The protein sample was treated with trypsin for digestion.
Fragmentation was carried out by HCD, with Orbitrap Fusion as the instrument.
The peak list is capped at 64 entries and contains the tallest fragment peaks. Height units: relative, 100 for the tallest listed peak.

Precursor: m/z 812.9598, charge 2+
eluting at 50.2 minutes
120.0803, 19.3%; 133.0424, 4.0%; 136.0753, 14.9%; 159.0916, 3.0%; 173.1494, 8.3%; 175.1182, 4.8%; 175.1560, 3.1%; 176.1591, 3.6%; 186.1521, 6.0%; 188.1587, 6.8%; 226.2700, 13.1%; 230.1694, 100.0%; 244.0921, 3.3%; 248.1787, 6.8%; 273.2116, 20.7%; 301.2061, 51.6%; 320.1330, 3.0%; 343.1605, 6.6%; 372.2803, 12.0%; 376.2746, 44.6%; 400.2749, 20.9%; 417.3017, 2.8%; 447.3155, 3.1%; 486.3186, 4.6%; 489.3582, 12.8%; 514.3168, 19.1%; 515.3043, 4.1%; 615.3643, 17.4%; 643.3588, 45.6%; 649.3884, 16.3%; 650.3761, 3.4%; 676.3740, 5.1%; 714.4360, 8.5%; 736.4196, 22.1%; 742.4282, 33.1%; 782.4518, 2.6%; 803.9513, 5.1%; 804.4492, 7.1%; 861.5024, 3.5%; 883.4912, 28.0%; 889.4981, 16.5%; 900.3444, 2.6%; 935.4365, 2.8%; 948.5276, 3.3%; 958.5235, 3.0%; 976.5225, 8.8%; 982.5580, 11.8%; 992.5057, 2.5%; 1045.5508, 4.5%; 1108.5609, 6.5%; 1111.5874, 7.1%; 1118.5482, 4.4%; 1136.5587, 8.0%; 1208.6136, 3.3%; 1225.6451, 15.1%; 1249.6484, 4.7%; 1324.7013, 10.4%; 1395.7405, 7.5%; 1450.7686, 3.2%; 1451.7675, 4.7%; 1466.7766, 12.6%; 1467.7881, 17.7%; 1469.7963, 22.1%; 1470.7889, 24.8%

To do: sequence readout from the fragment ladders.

The precursor has m/z 812.9598 and charge 2+, which gives a neutral mass of 1623.905 Da.

The y series goes from the C-terminus, and its starting value is water plus a proton (19.018):
y1 376.2746: +357.2568 = K(+229.16)
y2 489.3582: +113.0836 = L/I
y3 649.3884: +160.0302 = C(+57.02)
y4 736.4196: +87.0312 = S
y5 883.4912: +147.0716 = F
y6 982.5580: +99.0668 = V
y8 1225.6451: +243.0871 = a gap (could be D + Q, or E + N, or G + W, in either order)
y9 1324.7013: +99.0562 = V
Delta (MH+ - last y): 300.21 = A with the terminal +229.16

The b ladder begins at 1.007 (a proton) and is read from the N-terminus:
b1 301.2061: +300.1988 = A with the terminal +229.16
b2 400.2749: +99.0688 = V
b3 514.3168: +114.0419 = N
b4 643.3588: +129.0420 = E
b5 742.4282: +99.0694 = V
b6 889.4981: +147.0699 = F
b7 976.5225: +87.0244 = S
b8 1136.5587: +160.0362 = C(+57.02)
b9 1249.6484: +113.0897 = L/I
Difference between MH+ less water and the last b ion: 357.25 = K(+229.16)

This spectrum was matched to (tmt)-AVNEVFSC(cam)IK(tmt), which has a computed mass of 1623.906 Da. The mass differences alone cannot distinguish L from I.

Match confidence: very strong
Annotated peaks: imm. F 120.0803, imm. C(cam) 133.0424, whole tag 230.1694, NE internal 244.0921, a1 273.2116, b1 301.2061, VNE internal 343.1605, a2 372.2803, y1 376.2746, b2 400.2749, a3 486.3186, y2 489.3582, b3 514.3168, a4 615.3643, b4 643.3588, y3 649.3884, a5 714.4360, y4 736.4196, b5 742.4282, parent-H2O^2+ 803.9513, parent-NH3^2+ 804.4492, a6 861.5024, y5 883.4912, b6 889.4981, a7 948.5276, b7-H2O 958.5235, b7 976.5225, y6 982.5580, a8 1108.5609, b8-H2O 1118.5482, b8 1136.5587, y8-NH3 1208.6136, y8 1225.6451, b9 1249.6484, y9 1324.7013